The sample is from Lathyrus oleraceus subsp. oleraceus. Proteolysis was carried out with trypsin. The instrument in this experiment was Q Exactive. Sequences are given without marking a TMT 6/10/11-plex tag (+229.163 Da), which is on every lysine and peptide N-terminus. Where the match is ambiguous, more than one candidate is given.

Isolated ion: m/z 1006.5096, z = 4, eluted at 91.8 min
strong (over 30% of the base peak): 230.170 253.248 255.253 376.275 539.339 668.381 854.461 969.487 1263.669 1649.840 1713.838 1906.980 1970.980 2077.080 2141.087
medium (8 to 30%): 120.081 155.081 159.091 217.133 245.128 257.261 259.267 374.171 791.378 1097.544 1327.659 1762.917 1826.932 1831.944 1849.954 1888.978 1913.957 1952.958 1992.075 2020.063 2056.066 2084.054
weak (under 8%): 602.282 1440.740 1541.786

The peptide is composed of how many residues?
Peptide length = 29 residues.

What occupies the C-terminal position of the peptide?
It is lysine (K).

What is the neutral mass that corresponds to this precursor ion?
Taking the proton mass 1.00728 off the m/z and then multiplying by 4 gives 4022.009 Da.

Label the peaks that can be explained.
y1 +K = 376.275, y2 +Y = 539.339, y3 +E = 668.381, y4 +W = 854.461, y5 +D = 969.487, y6 +Q = 1097.544, b7 = 1327.659, b8 +L = 1440.740, b9 +T = 1541.786, b11 +GD = 1713.838, b12 +I = 1826.932, b13 +S = 1913.957, b14 +G = 1970.980, b15 +L = 2084.054, b16 +G = 2141.087, b5-CH4SO = 791.378, b7-CH4SO = 1263.669, b11-CH4SO = 1649.840, b12-CH4SO = 1762.917, b13-CH4SO = 1849.954, b14-CH4SO = 1906.980, b14-H2O = 1952.958, b15-CH4SO = 2020.063, b16-CH4SO = 2077.080, a15 = 2056.066, GP internal = 155.081, PF-CO internal = 217.133, PF internal = 245.128, PFE internal = 374.171, PFELD internal = 602.282, F immonium = 120.081, W immonium = 159.091, intact tag = 230.170

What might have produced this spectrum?
M[Oxidation]SFEDKDLTGDISGLGPFELDALQDWEYK (0.98)

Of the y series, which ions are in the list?
y1, y2, y3, y4, y5 and y6.

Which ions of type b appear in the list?
b7, b8, b9, b11, b12, b13, b14, b15 and b16.